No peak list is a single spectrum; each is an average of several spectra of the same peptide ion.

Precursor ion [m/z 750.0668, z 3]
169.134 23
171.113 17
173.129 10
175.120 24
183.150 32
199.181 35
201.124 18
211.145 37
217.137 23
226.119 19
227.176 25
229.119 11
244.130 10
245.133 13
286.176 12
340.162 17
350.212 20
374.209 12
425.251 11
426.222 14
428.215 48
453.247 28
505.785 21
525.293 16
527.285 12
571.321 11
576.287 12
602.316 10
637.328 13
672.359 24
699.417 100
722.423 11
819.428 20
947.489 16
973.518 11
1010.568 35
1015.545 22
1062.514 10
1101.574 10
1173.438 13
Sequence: LPIYLDYSATTPVDPRVAEK (0.60)
Peak labels:
mz,ion
699.417,y6
211.145,b2
1010.568,y9
183.150,a2
505.785,y9^2+
350.212,y6^2+
947.489,b8-H2O
374.209,internal-PIY
602.316,internal-PIYLD

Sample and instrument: The analysed material came from Escherichia coli. Which fragmentation method? HCD.